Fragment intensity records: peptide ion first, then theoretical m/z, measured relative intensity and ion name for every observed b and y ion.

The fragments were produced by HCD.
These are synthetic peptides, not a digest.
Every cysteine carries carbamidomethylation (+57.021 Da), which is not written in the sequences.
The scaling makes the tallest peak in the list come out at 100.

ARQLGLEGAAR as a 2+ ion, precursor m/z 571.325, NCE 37
#1 pic 673.363 intensité 100 <y7>
#2 pic 175.119 intensité 86 <y1>
#3 pic 374.215 intensité 86 <y4>
#4 pic 914.505 intensité 71 <y9>
#5 pic 786.447 intensité 57 <y8>
#6 pic 228.146 intensité 43 <b2>
#7 pic 768.436 intensité 43 <b7>
#8 pic 896.495 intensité 43 <b9>
#9 pic 503.257 intensité 29 <y5>
#10 pic 825.458 intensité 29 <b8>
#11 pic 967.532 intensité 29 <b10>
#12 pic 616.341 intensité 14 <y6>
#13 pic 639.394 intensité 14 <b6>

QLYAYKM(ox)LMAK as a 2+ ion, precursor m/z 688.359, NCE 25
#1 pic 1134.569 intensité 100 <y9>
#2 pic 242.150 intensité 78 <b2>
#3 pic 567.788 intensité 78 <y9 2+>
#4 pic 971.505 intensité 61 <y8>
#5 pic 218.150 intensité 44 <y2>
#6 pic 900.468 intensité 44 <y7>
#7 pic 147.113 intensité 33 <y1>
#8 pic 405.213 intensité 33 <b3>
#9 pic 737.405 intensité 33 <y6>
#10 pic 624.330 intensité 28 <y10 2+>
#11 pic 349.190 intensité 17 <y3>
#12 pic 476.250 intensité 17 <b4>
#13 pic 609.310 intensité 17 <y5>
#14 pic 486.256 intensité 11 <y8 2+>
#15 pic 1158.569 intensité 11 <b9>
#16 pic 1229.606 intensité 11 <b10>
#17 pic 450.738 intensité 6 <y7 2+>
#18 pic 462.274 intensité 6 <y4>
#19 pic 1027.528 intensité 6 <b8>

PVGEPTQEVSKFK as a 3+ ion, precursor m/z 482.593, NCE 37
#1 pic 383.193 intensité 100 <b4>
#2 pic 509.308 intensité 42 <y4>
#3 pic 294.181 intensité 36 <y2>
#4 pic 197.128 intensité 28 <b2>
#5 pic 737.419 intensité 27 <y6>
#6 pic 608.377 intensité 26 <y5>
#7 pic 254.150 intensité 17 <b3>
#8 pic 147.113 intensité 15 <y1>
#9 pic 532.293 intensité 15 <y9 2+>
#10 pic 422.276 intensité 12 <y3>
#11 pic 480.245 intensité 10 <b5>
#12 pic 865.478 intensité 10 <y7>
#13 pic 966.525 intensité 10 <y8>
#14 pic 1063.578 intensité 7 <y9>
#15 pic 581.293 intensité 6 <b6>
#16 pic 709.352 intensité 5 <b7>
#17 pic 255.158 intensité 3 <y4 2+>
#18 pic 838.394 intensité 3 <b8>
#19 pic 483.766 intensité 2 <y8 2+>

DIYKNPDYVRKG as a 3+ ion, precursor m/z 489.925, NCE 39
#1 pic 834.447 intensité 100 <y7>
#2 pic 622.367 intensité 80 <y5>
#3 pic 948.490 intensité 48 <y8>
#4 pic 459.304 intensité 34 <y4>
#5 pic 417.727 intensité 27 <y7 2+>
#6 pic 737.394 intensité 27 <y6>
#7 pic 360.235 intensité 18 <y3>
#8 pic 229.118 intensité 15 <b2>
#9 pic 311.687 intensité 12 <y5 2+>
#10 pic 634.320 intensité 11 <b5>
#11 pic 538.796 intensité 10 <y9 2+>
#12 pic 204.134 intensité 8 <y2>
#13 pic 474.749 intensité 7 <y8 2+>
#14 pic 620.328 intensité 5 <y10 2+>
#15 pic 392.182 intensité 3 <b3>
#16 pic 520.277 intensité 3 <b4>
#17 pic 230.156 intensité 2 <y4 2+>
#18 pic 846.399 intensité 1 <b7>
#19 pic 1076.585 intensité 1 <y9>

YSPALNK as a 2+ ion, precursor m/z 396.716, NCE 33
#1 pic 542.330 intensité 100 <y5>
#2 pic 271.668 intensité 76 <y5 2+>
#3 pic 261.156 intensité 74 <y2>
#4 pic 445.277 intensité 62 <y4>
#5 pic 374.240 intensité 50 <y3>
#6 pic 251.103 intensité 28 <b2>
#7 pic 629.362 intensité 23 <y6>
#8 pic 147.113 intensité 18 <y1>
#9 pic 315.184 intensité 2 <y6 2+>